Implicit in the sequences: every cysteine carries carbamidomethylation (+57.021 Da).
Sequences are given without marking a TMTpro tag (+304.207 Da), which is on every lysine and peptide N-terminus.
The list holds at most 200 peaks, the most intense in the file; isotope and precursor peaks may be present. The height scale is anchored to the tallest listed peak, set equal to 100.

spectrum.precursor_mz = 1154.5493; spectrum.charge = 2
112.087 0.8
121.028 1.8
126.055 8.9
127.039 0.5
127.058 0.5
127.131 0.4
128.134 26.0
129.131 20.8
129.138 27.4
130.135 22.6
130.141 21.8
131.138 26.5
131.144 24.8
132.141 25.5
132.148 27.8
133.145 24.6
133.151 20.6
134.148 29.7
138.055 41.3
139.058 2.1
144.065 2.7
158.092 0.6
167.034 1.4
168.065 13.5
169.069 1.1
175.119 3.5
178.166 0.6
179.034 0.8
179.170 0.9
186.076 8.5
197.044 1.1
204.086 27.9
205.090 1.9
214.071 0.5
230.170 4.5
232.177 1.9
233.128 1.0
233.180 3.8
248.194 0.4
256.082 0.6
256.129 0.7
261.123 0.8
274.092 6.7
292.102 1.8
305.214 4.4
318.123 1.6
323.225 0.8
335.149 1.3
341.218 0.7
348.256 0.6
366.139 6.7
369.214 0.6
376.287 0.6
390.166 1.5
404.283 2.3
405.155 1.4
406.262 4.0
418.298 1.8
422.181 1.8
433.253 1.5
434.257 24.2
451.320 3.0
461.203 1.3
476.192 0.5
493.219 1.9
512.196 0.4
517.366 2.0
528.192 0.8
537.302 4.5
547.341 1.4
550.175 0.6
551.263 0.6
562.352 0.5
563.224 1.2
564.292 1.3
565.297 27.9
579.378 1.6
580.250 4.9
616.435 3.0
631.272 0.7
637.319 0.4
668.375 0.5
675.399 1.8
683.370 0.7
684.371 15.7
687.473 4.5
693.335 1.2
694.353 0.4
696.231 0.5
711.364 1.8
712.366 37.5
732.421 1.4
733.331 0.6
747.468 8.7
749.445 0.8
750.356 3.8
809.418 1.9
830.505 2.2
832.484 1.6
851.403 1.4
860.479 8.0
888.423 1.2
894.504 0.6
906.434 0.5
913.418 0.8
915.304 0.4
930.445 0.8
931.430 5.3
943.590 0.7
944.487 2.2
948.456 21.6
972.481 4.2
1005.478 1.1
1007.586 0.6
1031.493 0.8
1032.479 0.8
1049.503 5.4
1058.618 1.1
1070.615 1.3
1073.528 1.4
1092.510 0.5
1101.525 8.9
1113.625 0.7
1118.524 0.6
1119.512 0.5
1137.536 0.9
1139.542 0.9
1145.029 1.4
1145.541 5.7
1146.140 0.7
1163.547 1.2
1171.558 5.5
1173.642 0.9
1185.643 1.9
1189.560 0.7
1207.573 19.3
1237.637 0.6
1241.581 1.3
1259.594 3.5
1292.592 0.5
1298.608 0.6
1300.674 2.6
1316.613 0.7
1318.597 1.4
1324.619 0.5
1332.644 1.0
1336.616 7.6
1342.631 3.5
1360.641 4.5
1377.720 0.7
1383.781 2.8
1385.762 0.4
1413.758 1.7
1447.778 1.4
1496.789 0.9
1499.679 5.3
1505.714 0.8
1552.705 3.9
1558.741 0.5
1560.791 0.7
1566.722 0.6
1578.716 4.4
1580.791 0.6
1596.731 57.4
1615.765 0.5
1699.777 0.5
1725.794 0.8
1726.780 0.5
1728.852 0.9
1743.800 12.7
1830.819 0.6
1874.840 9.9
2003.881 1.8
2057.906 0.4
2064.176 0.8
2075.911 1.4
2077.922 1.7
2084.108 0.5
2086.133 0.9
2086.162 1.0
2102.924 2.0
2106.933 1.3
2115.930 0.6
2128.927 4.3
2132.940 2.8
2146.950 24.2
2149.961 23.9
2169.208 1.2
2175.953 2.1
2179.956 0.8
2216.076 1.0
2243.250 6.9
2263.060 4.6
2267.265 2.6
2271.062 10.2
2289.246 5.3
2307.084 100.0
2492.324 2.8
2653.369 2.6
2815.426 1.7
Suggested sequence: EMFPYEASTPTGISASCR - 0.99
Modifications: only the fixed ones
Molecular formula: C93[13C]7H155N23[15N]2O33S2
Intensity explained: 59%
Taxon: Rattus norvegicus
Order not shown by the fragments: A7-S8
Ions assigned:
y15: 1596.731
b3: 712.366
reporter: 134.148
b2: 565.297
reporter: 132.148
reporter: 129.138
reporter: 131.138
reporter: 128.134
reporter: 132.141
reporter: 131.144
reporter: 133.145
b1: 434.257
reporter: 130.135
reporter: 130.141
y9: 948.456
reporter: 129.131
reporter: 133.151
y12: 1207.573
a3: 684.371
y16: 1743.800
y17: 1874.840
b6: 1101.525
y13: 1336.616
prec-H2O(2+): 1145.541
y10: 1049.503
y14: 1499.679
y9-NH3: 931.430
y5: 580.250
a2: 537.302
b9: 1360.641
y15-H2O: 1578.716
tag ion: 305.214
b5: 972.481
a1: 406.262
y7: 750.356
b9-H2O: 1342.631
b8: 1259.594
y1: 175.119
a5: 944.487
b4: 809.418
y4: 493.219
y3: 422.181
y2-NH3: 318.123
internal PYE: 390.166
a6: 1073.528
y13-H2O: 1318.597
y8: 851.403
y3-NH3: 405.155
y2: 335.149
internal PYEA: 461.203
b8-H2O: 1241.581
y5-NH3: 563.224
y6: 693.335
a9: 1332.644
internal PY-CO: 233.128
b13: 1728.852
immonium R-NH3: 112.087
internal PY: 261.123
y16-H2O: 1725.794
y9-H2O: 930.445
y10-NH3: 1032.479
y10-H2O: 1031.493
y12-H2O: 1189.560
internal PTG: 256.129
y7-NH3: 733.331
y11-H2O: 1118.524
internal PTGI: 369.214
y1-NH3: 158.092
y11-NH3: 1119.512
b12: 1615.765
b11: 1558.741
y4-NH3: 476.192
reporter: 127.131
b3-H2O: 694.353

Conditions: organism=Rattus norvegicus. The sample: material: hippocampus; time: aged (70 weeks old at start); tmt mix: ethanol gavage and water gavage rats; fraction: 22. The digestion used trypsin. Run on Q Exactive HF.